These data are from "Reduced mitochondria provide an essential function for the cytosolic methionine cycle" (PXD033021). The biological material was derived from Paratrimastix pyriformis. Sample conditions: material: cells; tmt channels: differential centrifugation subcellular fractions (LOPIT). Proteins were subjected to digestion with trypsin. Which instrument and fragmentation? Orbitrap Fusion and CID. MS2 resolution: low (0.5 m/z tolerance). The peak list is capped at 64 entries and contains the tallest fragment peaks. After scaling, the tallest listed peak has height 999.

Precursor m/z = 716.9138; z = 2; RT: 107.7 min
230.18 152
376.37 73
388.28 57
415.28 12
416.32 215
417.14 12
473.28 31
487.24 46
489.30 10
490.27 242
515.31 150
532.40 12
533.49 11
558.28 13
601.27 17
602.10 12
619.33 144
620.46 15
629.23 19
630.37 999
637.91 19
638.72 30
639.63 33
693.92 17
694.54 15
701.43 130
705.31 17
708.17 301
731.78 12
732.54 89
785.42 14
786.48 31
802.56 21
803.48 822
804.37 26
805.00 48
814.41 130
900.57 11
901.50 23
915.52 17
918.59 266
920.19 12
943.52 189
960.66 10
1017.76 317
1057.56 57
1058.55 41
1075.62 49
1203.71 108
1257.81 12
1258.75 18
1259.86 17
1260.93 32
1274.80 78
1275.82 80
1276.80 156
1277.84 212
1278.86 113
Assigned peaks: 376.37 y1, 388.28 a1, 416.32 b1, 417.14 b1 M+1, 473.28 y2-17, 487.24 a2, 490.27 y2, 515.31 b2, 619.33 y3, 620.46 y3 M+1, 630.37 b3, 701.43 b4, 708.17 prec-18^2, 732.54 y4, 803.48 y5, 804.37 y5 M+1, 814.41 b5, 901.50 y6-17, 918.59 y6, 943.52 b6, 1017.76 y7, 1057.56 b7, 1058.55 b7 M+1
Leading candidate: [+229.1629]-WVDALENK[+229.1629]
Est. probability: 99%
Mods: a TMT 6/10/11-plex tag on the N-terminus and a TMT 6/10/11-plex tag on K8
Molecular formula: C60[13C]8H107N13[15N]2O18
Monoisotopic mass: 1431.8128 Da
Bond coverage: 7 of 7
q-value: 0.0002
Taxon: Paratrimastix pyriformis
Order not fixed by the main ion series: none